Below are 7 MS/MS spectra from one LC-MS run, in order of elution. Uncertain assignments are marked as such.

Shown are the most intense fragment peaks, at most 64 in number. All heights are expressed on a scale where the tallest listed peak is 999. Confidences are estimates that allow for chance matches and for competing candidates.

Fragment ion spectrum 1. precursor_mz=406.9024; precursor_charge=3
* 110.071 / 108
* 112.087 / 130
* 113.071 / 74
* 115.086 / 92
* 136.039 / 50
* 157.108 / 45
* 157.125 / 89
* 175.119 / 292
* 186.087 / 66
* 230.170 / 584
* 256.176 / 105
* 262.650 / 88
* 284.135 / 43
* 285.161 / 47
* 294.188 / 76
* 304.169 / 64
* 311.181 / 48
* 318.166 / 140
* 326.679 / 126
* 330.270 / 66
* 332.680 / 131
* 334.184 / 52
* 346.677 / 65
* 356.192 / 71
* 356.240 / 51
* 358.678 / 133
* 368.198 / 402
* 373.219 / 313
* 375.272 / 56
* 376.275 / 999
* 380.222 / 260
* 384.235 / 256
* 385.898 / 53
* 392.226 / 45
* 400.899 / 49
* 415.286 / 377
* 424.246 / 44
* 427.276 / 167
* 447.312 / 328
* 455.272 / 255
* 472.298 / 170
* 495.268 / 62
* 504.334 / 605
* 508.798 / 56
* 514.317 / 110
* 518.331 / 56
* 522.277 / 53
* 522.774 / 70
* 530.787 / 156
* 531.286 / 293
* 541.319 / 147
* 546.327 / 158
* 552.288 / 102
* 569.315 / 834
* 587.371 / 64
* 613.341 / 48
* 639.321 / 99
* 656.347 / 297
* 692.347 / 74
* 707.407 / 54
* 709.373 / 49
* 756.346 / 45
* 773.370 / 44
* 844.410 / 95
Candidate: K[TMT6plex]GMSGRPTR, 0.50
Interpreted peaks: 112.087 [imm R-NH3], 157.108 [y1-H2O], 175.119 [y1], 230.170 [tag ion], 285.161 [y5-NH3^2], 311.181 [int(GRP)], 330.270 [a1], 356.192 [y3-NH3], 373.219 [y3], 400.899 [p-H2O^3], 415.286 [b2], 518.331 [a3], 546.327 [b3], 569.315 [y5-NH3], 656.347 [y6-NH3], 844.410 [y8-NH3]

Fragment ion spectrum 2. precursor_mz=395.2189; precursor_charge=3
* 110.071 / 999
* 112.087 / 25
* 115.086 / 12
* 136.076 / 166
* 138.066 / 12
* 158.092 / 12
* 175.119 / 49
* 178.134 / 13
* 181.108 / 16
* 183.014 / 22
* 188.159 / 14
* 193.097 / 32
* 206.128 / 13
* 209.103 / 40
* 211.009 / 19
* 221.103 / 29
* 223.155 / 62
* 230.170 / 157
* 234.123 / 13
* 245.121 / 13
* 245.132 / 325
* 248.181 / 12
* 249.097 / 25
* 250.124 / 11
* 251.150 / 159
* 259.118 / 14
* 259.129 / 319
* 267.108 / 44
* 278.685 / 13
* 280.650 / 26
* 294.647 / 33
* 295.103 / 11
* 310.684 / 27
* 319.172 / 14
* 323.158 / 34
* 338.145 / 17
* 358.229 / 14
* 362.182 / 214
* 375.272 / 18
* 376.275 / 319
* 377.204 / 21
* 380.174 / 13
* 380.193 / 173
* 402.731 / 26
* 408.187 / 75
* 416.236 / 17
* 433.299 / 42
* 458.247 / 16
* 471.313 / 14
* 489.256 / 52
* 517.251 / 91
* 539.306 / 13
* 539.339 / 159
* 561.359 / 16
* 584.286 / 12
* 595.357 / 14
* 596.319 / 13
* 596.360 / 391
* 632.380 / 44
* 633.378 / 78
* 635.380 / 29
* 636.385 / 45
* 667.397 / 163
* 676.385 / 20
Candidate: HLEHAGYK[TMT6plex], 0.99
Chemical formula: C51[13C]4H83N14[15N]O14
Precursor mass error: +0.0 ppm
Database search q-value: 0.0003
Interpreted peaks: 110.071 [imm H], 136.076 [imm Y], 181.108 [int(HA-CO)], 209.103 [int(HA)], 223.155 [a2], 230.170 [tag ion], 249.097 [int(EH-H2O)], 250.124 [b4-H2O^2], 251.150 [b2], 259.129 [b4^2], 267.108 [int(EH)], 294.647 [b5^2], 323.158 [b6^2], 338.145 [int(EHA)], 362.182 [b3-H2O], 376.275 [y1], 380.193 [b3], 402.731 [y5^2], 458.247 [y6-H2O^2], 489.256 [a4], 517.251 [b4], 539.339 [y2], 596.360 [y3], 667.397 [y4]

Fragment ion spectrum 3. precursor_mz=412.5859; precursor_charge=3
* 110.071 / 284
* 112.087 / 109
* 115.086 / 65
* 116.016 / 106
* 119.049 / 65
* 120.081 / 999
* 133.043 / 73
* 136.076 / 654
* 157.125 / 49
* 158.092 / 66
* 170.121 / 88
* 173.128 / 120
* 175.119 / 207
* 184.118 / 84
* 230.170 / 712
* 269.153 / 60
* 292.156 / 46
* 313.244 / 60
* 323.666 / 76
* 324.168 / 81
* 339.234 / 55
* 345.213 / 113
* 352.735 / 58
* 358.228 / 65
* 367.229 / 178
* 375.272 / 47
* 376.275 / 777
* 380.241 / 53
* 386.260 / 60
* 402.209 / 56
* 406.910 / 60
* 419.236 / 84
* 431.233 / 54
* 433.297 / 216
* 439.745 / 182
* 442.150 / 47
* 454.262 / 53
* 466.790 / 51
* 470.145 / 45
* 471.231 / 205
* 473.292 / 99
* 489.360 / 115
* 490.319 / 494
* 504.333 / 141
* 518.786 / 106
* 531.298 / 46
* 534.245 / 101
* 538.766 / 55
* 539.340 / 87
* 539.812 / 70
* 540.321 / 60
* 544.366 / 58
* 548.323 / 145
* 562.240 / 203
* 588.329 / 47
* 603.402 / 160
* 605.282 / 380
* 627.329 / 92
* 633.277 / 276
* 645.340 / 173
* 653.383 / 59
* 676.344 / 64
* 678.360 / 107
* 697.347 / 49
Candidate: RFVEATRK[TMT6plex], 0.60
Interpreted peaks: 112.087 [imm R-NH3], 120.081 [imm F], 230.170 [tag ion], 352.735 [y4^2], 376.275 [y1], 406.910 [p-NH3^3], 466.790 [y6^2], 540.321 [y7^2]

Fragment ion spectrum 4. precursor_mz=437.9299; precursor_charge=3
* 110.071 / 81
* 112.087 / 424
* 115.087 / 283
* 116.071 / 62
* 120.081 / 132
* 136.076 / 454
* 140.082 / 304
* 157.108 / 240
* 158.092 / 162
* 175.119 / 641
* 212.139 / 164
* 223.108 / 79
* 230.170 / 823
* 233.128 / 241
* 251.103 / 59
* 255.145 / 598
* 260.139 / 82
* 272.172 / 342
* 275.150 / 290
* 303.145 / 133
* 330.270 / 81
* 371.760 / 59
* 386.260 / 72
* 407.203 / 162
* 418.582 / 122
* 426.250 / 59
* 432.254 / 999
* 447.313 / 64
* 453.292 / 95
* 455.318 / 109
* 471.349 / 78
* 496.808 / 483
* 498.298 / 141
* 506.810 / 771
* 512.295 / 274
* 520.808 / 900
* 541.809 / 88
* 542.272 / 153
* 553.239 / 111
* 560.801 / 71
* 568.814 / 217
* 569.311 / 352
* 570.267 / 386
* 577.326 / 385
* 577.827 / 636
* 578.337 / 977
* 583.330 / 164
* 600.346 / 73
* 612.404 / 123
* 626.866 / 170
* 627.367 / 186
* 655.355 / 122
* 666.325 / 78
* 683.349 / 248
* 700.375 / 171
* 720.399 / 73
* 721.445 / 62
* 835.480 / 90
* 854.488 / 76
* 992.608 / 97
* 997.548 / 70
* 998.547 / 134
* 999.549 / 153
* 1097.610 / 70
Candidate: RYSYLK[TMT6plex]PR, 0.99
Chemical formula: C58[13C]4H99N16[15N]O14
Precursor mass error: +1.3 ppm
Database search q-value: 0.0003
Interpreted peaks: 112.087 [imm R-NH3], 136.076 [imm Y], 157.108 [y1-H2O], 158.092 [y1-NH3], 175.119 [y1], 223.108 [int(YS-CO)], 230.170 [tag ion], 251.103 [int(YS)], 255.145 [y2-NH3], 272.172 [y2], 303.145 [b2-NH3], 371.760 [y4^2], 407.203 [b3], 432.254 [p-NH3^3], 453.292 [y5^2], 455.318 [int(K[TMT6plex]P)], 471.349 [int(LK[TMT6plex])], 496.808 [y6^2], 512.295 [b6-NH3^2], 520.808 [b6^2], 542.272 [a4], 553.239 [b4-NH3], 570.267 [b4], 578.337 [y7^2], 612.404 [y3-NH3], 655.355 [a5], 666.325 [b5-NH3], 683.349 [b5], 721.445 [int(SYLK[TMT6plex])], 992.608 [y6]

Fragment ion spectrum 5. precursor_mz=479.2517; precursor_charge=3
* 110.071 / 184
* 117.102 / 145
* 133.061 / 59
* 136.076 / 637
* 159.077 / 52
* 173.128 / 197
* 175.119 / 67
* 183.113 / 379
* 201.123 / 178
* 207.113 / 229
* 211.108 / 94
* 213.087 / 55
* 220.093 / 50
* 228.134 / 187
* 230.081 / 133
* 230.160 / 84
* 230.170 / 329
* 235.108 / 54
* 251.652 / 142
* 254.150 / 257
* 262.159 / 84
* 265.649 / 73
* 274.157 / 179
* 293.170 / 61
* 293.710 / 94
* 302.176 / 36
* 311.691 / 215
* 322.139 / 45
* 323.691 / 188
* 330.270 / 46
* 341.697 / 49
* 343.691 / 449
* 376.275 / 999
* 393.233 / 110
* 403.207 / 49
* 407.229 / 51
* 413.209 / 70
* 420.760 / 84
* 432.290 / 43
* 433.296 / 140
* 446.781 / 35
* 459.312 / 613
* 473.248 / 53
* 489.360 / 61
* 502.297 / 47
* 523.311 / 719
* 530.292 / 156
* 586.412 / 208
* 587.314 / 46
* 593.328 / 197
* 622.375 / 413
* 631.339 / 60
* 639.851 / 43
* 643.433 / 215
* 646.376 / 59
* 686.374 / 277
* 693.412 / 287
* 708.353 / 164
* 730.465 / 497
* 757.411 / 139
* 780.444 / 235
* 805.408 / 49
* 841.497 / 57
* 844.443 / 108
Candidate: [TMT6plex]-YHTPDC[Carbamidomethyl]GK[TMT6plex], 0.99
Chemical formula: C57[13C]8H100N14[15N]2O18S
Precursor mass error: +0.1 ppm
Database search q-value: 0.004
Interpreted peaks: 110.071 [imm H], 136.076 [imm Y], 230.170 [tag ion], 265.649 [b2^2], 376.275 [y1], 393.233 [b1], 403.207 [y5^2], 413.209 [b5-H2O^2], 433.296 [y2], 473.248 [p-H2O^3], 502.297 [a2], 530.292 [b2], 593.328 [y3], 631.339 [b3], 708.353 [y4], 805.408 [y5]

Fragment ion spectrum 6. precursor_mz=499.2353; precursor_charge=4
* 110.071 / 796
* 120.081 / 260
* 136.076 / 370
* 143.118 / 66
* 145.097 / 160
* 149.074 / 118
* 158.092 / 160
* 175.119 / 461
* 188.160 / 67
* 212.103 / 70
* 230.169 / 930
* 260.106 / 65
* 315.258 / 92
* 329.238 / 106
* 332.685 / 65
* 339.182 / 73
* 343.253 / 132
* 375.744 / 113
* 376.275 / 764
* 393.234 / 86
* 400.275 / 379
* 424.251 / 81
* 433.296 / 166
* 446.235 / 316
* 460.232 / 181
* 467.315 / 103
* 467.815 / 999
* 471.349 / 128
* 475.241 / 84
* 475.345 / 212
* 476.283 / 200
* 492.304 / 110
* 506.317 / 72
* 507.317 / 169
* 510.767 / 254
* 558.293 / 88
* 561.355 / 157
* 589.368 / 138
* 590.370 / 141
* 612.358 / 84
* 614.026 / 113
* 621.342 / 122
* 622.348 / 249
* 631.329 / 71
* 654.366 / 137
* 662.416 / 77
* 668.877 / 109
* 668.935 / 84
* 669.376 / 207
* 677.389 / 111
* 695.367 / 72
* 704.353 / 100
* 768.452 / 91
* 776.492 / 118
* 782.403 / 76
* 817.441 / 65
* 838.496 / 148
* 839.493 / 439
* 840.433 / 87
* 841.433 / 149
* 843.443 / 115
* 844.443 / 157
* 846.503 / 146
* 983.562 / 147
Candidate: no peptide assigned

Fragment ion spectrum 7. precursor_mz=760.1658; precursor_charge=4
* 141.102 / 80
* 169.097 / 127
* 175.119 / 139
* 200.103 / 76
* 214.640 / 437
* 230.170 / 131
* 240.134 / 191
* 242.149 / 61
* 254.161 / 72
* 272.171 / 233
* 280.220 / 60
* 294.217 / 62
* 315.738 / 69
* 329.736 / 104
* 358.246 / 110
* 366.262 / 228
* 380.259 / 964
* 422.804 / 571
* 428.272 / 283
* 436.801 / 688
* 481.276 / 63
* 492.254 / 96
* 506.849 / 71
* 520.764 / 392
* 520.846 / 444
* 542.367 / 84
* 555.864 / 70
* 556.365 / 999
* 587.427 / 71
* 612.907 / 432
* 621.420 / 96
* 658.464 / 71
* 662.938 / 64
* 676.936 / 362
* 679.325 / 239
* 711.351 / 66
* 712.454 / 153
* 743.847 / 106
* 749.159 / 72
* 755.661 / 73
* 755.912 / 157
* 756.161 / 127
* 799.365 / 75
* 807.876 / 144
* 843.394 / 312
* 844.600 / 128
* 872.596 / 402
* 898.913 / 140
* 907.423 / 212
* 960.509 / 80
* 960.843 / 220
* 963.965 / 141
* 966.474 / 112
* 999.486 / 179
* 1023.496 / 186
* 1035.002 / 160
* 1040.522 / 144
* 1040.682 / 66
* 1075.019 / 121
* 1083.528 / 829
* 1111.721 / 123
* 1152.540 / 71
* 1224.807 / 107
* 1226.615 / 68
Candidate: [TMT6plex]-K[TMT6plex]ATIPAALQAQESTEGPGTGQDRPR, 0.99
Chemical formula: C123[13C]8H219N37[15N]2O43
Precursor mass error: -0.6 ppm
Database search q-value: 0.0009
Interpreted peaks: 141.102 [int(PA-CO)], 169.097 [int(PA)], 175.119 [y1], 200.103 [int(QA)], 214.640 [y3^2], 230.170 [tag ion], 240.134 [int(PAA)], 242.149 [int(LQ)], 254.161 [y2-H2O], 272.171 [y2], 294.217 [b1^2], 329.736 [b2^2], 380.259 [b3^2], 428.272 [y3], 436.801 [b4^2], 481.276 [int(PAALQ)], 492.254 [y9^2], 520.764 [y10^2], 520.846 [b6^2], 556.365 [b7^2], 587.427 [b1], 612.907 [b8^2], 658.464 [b2], 676.936 [b9^2], 679.325 [y13^2], 711.351 [y6-NH3], 712.454 [b10^2], 743.847 [y14^2], 755.661 [p-H2O^4], 755.912 [p-NH3^4], 756.161 [p-NH3^4 iso1], 799.365 [y15-NH3^2], 807.876 [y15^2], 843.394 [y16^2], 844.600 [a4], 872.596 [b4], 898.913 [y17-NH3^2], 907.423 [y17^2], 963.965 [y18^2], 966.474 [y9-NH3], 999.486 [y19^2], 1023.496 [y10-NH3], 1035.002 [y20^2], 1040.522 [y10], 1040.682 [b6], 1075.019 [y21-NH3^2], 1083.528 [y21^2], 1111.721 [b7], 1152.540 [y11-NH3], 1224.807 [b8]

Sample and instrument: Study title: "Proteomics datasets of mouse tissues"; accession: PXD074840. Origin (species): Mus musculus. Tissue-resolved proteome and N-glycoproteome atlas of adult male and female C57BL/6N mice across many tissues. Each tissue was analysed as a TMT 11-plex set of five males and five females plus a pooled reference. Sample conditions: strain: C57BL/6N; sex: male and female mixed in TMT set. The digest was prepared with trypsin. Spectra were acquired by HCD fragmentation; the instrument was Orbitrap Exploris 240.